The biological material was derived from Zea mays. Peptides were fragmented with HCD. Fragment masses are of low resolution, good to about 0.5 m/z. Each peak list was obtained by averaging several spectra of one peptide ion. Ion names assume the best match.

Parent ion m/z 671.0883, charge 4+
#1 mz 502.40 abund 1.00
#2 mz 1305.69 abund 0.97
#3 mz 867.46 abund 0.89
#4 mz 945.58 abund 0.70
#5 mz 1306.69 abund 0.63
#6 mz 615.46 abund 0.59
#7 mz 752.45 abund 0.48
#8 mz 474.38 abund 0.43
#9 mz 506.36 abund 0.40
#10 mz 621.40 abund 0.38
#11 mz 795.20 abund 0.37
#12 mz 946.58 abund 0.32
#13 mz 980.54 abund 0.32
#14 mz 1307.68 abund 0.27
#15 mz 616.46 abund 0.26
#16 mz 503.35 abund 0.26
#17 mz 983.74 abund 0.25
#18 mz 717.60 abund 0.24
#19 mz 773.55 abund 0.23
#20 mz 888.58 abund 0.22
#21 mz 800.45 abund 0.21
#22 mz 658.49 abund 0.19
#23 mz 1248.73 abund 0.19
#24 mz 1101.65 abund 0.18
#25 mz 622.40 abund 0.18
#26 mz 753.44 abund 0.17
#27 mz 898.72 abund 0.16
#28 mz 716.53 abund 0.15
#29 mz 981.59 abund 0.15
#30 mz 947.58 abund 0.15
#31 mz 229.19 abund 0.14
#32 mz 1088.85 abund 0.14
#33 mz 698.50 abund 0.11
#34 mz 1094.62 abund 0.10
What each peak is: a5 at 474.38, b5 at 502.40, b5 isotope at 503.35, y4 at 506.36, b6 at 615.46, b6 isotope at 616.46, y5 at 621.40, y5 isotope at 622.40, b7-H2O at 698.50, b7 at 716.53, y12++ at 717.60, y6 at 752.45, y6 isotope at 753.44, b8 at 773.55, b16++ at 795.20, y7 at 867.46, b9 at 888.58, b10 at 945.58, b10 isotope at 946.58, y8 at 980.54, y8 isotope at 981.59, y18++ at 983.74, b21++ at 1088.85, b12 at 1101.65, b13 at 1248.73, y11 at 1305.69, y11 isotope at 1306.69
What it could be:
* PGPHLITGN[+0.9840]GVGFKPDILDMDVMEK, 99%
Mods: deamidation on N9; Chemical formula: C119H189N29O37S2; Share of listed intensity explained: 89%